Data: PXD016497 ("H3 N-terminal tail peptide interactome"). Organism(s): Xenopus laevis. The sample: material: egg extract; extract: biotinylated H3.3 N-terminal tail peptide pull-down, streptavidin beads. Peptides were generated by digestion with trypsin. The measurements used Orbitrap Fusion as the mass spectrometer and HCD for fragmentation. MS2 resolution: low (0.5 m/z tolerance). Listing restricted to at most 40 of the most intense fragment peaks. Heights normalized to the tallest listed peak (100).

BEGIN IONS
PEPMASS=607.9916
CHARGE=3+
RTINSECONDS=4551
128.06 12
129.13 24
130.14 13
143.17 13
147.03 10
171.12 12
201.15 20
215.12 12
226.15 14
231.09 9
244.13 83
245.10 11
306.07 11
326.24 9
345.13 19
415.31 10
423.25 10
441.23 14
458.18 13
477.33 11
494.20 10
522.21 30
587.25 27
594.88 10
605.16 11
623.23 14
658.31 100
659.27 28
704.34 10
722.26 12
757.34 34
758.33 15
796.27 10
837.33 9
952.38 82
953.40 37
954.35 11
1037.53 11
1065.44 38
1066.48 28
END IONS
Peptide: GVEHVTVDDLVAEITPK
How sure: very strong, 99%
Modified residues: none | Theoretical neutral mass: 1820.9520 Da | Mass error: +0.5 ppm | Share of listed intensity explained: 75% | Bonds covered: 13 of 16 | Measured neutral mass: 1820.953 Da
Assignments: y1 +K (147.03), y2 +P (244.13), y3 +T (345.13), y4 +I (458.18), y5 +E (587.25), y6 +A (658.31), y7 +V (757.34), b4 (423.25), b5 +V (522.21), b6 +T (623.23), b7 +V (722.26), b8 +D (837.33), b9 +D (952.38), b10 +L (1065.44), y2-H2O (226.15), y4-NH3 (441.23), b6-H2O (605.16), b7-H2O (704.34), a5 (494.20), y6 13C (659.27), y7 13C (758.33), b9 13C (953.40), b10 13C (1066.48)